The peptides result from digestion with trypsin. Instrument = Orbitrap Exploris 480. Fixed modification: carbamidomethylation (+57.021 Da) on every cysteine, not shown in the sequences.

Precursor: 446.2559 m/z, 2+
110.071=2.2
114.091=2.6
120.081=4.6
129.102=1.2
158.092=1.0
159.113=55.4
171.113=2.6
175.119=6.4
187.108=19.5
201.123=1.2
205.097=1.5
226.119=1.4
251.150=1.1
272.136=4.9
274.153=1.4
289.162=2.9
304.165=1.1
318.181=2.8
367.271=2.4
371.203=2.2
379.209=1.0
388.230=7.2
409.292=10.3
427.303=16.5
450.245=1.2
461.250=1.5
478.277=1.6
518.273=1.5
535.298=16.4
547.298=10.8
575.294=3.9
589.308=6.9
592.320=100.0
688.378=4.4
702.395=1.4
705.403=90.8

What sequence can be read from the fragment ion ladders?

Since the precursor at m/z 446.2559 has charge 2+, its neutral mass is 890.497 Da.

Reading from the C-terminal end, the y series starts at water plus a proton (19.018):
y1 175.119: +156.101 = R
y2 289.162: +114.043 = N
y3 388.230: +99.068 = V
y4 535.298: +147.068 = F
y5 592.320: +57.022 = G
y6 705.403: +113.083 = L/I
Last y ion to MH+: 186.10 = a gap that could be S + V

So far the sequence reads [gap 186.10]LGFVNR, with masses in place of the unread parts. I and L are not distinguished.

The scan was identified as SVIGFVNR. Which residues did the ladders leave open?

- SV: calculated 186.100, observed 186.10
The whole peptide comes to 890.497 Da, against 890.497 measured.

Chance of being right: 0.99
Fragment ions: 120.081 (immonium F) | 158.092 (y1-NH3+) | 159.113 (a2+) | 171.113 (internal IG) | 175.119 (y1+) | 187.108 (b2+) | 205.097 (internal GF) | 272.136 (y2-NH3+) | 289.162 (y2+) | 304.165 (internal GFV) | 318.181 (internal IGF) | 371.203 (y3-NH3+) | 388.230 (y3+) | 518.273 (y4-NH3+) | 535.298 (y4+) | 575.294 (y5-NH3+) | 592.320 (y5+) | 688.378 (y6-NH3+) | 705.403 (y6+)